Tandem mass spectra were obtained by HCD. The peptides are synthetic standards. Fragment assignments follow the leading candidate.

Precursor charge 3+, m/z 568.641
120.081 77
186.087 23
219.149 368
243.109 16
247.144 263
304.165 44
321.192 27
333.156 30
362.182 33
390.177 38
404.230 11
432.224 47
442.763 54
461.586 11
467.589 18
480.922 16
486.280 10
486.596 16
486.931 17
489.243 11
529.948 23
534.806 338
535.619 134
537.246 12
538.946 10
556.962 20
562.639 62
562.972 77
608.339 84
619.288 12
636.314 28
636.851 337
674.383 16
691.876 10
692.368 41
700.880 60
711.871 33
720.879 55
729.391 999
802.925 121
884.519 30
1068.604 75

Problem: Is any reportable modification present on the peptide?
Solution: No, nothing to report.

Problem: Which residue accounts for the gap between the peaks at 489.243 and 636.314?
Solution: The two peaks differ by 147.071; this matches phenylalanine (F), residue mass 147.068.

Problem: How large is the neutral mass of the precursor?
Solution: From (m/z − 1.00728) × 3 we get 1702.901 Da.

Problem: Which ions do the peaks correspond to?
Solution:
y13(2+)	729.39
a2	219.15
y9(2+)	534.81
y11(2+)	636.85
b2	247.14
y14(3+)	535.62
y14(2+)	802.93
y10(2+)	608.34
Imm-F	120.08
p-17(3+)	562.97
y9	1068.60
p-18(3+)	562.64
y12(2+)	700.88
y13-17(2+)	720.88
y7(2+)	442.76
b4	432.22
b3	304.17
y12-17(2+)	692.37
int FGQG	390.18
y7	884.52
int FGQ	333.16
b6	636.31
int GQ	186.09
y12(3+)	467.59
y13(3+)+i	486.93
y5	674.38
int GQG	243.11
y13(3+)	486.60
b6-17	619.29
a4	404.23
b5	489.24
y8(2+)	486.28
y12-18(2+)	691.88

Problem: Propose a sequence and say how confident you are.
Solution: VFGQGFPSPLEEIKR
Reliability: high, 99%